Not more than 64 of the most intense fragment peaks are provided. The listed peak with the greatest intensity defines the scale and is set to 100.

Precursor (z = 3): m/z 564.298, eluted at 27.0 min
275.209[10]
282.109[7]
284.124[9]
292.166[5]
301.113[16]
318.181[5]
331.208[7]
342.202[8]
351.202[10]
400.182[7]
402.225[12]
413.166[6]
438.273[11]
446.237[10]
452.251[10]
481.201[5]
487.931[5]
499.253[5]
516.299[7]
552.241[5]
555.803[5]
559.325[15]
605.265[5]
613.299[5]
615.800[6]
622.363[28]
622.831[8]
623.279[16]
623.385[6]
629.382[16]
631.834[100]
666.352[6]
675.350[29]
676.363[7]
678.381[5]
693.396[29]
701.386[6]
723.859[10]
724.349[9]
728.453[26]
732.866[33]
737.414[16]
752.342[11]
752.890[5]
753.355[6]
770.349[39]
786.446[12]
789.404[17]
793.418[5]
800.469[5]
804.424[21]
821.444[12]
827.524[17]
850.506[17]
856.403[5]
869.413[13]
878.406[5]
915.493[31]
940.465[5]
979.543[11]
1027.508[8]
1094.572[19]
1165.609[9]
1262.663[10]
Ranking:
- LLDSPADELDAIYKK - fairly high
PTMs: none; Elemental formula: C76H123N17O26; Intensity explained: 41%; Bond coverage: 11 of 14; Protein match: Ribonucleoside-diphosphate reductase (MXAN_5057, Q1D2B1); Protein's organism: Myxococcus xanthus; Observed mass: 1689.872 Da
Annotated peaks: 275.209 -> y2 | 438.273 -> y3 | 737.414 -> y6 | 850.506 -> y7 | 979.543 -> y8 | 1094.572 -> y9 | 1165.609 -> y10 | 1262.663 -> y11 | 631.834 -> y11++ | 675.350 -> y12++ | 732.866 -> y13++ | 789.404 -> y14++ | 342.202 -> b3 | 622.831 -> y11-H2O++ | 666.352 -> y12-H2O++ | 723.859 -> y13-H2O++ | 724.349 -> y13-NH3++ | 284.124 -> int PAD | 413.166 -> int PADE

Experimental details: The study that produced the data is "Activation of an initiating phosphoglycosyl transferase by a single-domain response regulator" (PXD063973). Sample organism: Myxococcus xanthus DK 1622. Experimental condition: strain: DK1622 background; material: cells. Proteins were subjected to digestion with trypsin. Acquisition details: instrument Orbitrap Exploris 480, fragmentation HCD.